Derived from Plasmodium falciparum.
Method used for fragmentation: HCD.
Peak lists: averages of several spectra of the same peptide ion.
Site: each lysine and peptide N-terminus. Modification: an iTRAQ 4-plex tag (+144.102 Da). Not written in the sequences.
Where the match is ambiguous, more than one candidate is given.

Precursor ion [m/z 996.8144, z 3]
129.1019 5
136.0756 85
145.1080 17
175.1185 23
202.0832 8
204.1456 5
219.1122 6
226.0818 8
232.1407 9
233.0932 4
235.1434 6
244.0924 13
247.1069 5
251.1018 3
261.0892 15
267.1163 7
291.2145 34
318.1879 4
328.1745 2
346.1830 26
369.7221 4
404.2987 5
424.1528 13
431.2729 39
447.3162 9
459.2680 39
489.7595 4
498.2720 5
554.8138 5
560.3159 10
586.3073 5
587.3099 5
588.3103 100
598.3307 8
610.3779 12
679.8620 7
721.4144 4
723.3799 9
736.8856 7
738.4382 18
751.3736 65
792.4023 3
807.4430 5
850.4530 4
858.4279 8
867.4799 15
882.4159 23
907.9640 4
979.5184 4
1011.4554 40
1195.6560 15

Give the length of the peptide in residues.
21 amino acid residues.

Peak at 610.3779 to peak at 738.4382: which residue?
The match is glutamine (Q): gap 128.0603, residue mass 128.0586.

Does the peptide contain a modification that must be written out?
No, nothing to report.

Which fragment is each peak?
ion	m/z
b4	588.3103
imm. Y	136.0756
b5	751.3736
b7	1011.4554
a3	431.2729
b3	459.2680
b2	346.1830
b6	882.4159
y1	175.1185
y4	738.4382
intact tag	145.1080
internal ME	261.0892
y5	867.4799
y8	1195.6560
internal EYM	424.1528
internal NE	244.0924
y3	610.3779
a4	560.3159
y2	447.3162
a5	723.3799
b1	232.1407
internal NE-H2O	226.0818
y8++	598.3307
y12++	858.4279
y9++	679.8620
y10++	736.8856
y7++	554.8138
a1	204.1456
y6++	498.2720
y4++	369.7221
y4-NH3	721.4144
y5-NH3	850.4530
a2	318.1879
y13++	907.9640
y6-NH3++	489.7595
internal ME-CO	233.0932
internal YS	251.1018
y11-H2O++	792.4023
b2-H2O	328.1745

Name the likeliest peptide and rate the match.
SNLEYMEYVNENYSLQEQYKR [high]

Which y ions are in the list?
y1, y2, y3, y4, y5, y6, y7, y8, y9, y10, y12 and y13.